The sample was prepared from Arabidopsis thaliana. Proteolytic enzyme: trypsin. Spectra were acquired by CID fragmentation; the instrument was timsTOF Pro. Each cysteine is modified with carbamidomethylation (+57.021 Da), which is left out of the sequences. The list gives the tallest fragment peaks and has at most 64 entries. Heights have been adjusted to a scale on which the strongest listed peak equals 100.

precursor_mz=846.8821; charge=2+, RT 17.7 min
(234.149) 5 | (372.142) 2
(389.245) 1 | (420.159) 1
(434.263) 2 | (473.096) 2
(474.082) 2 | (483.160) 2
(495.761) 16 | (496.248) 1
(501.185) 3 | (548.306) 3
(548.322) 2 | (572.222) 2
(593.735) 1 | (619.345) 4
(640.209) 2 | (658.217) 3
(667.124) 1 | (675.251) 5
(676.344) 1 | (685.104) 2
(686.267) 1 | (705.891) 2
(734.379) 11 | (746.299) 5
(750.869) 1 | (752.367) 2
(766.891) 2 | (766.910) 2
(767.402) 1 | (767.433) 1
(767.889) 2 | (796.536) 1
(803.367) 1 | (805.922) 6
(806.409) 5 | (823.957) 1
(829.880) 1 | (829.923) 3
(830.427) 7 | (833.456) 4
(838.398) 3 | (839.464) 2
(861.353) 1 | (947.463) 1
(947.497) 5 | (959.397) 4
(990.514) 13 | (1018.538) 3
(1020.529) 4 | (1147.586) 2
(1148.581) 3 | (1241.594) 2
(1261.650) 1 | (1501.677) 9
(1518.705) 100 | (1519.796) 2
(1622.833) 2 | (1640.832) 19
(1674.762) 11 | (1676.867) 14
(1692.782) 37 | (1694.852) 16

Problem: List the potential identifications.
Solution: SSPCNEANVDANTVSK (prob. 99%)

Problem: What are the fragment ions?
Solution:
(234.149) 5 [y2+] | (372.142) 2 [unknown]
(389.245) 1 [unknown] | (420.159) 1 [unknown]
(434.263) 2 [y4+] | (473.096) 2 [unknown]
(474.082) 2 [unknown] | (483.160) 2 [unknown]
(495.761) 16 [unknown] | (496.248) 1 [unknown]
(501.185) 3 [unknown] | (548.306) 3 [y5+]
(548.322) 2 [unknown] | (572.222) 2 [unknown]
(593.735) 1 [unknown] | (619.345) 4 [y6+]
(640.209) 2 [unknown] | (658.217) 3 [b6-NH3+]
(667.124) 1 [unknown] | (675.251) 5 [b6+]
(676.344) 1 [unknown] | (685.104) 2 [unknown]
(686.267) 1 [unknown] | (705.891) 2 [unknown]
(734.379) 11 [y7+] | (746.299) 5 [unknown]
(750.869) 1 [unknown] | (752.367) 2 [unknown]
(766.891) 2 [unknown] | (766.910) 2 [unknown]
(767.402) 1 [unknown] | (767.433) 1 [unknown]
(767.889) 2 [unknown] | (796.536) 1 [unknown]
(803.367) 1 [y15++] | (805.922) 6 [unknown]
(806.409) 5 [unknown] | (823.957) 1 [unknown]
(829.880) 1 [unknown] | (829.923) 3 [unknown]
(830.427) 7 [unknown] | (833.456) 4 [y8+]
(838.398) 3 [unknown] | (839.464) 2 [unknown]
(861.353) 1 [unknown] | (947.463) 1 [y9+]
(947.497) 5 [unknown] | (959.397) 4 [b9+]
(990.514) 13 [unknown] | (1018.538) 3 [y10+]
(1020.529) 4 [unknown] | (1147.586) 2 [y11+]
(1148.581) 3 [unknown] | (1241.594) 2 [unknown]
(1261.650) 1 [unknown] | (1501.677) 9 [y14-NH3+]
(1518.705) 100 [y14+] | (1519.796) 2 [unknown]
(1622.833) 2 [unknown] | (1640.832) 19 [unknown]
(1674.762) 11 [unknown] | (1676.867) 14 [unknown]
(1692.782) 37 [unknown] | (1694.852) 16 [unknown]

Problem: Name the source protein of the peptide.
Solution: Scar-like domain-containing protein WAVE 5 (WAVE5, Q5XPK0), residues 1983 to 1998 (shared; other genes: 3).

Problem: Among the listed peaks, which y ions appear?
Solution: y2, y4, y5, y6, y7, y8, y9, y10, y11, y14 and y15.

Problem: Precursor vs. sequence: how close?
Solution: Expected m/z 846.8783; deviation +4.5 ppm.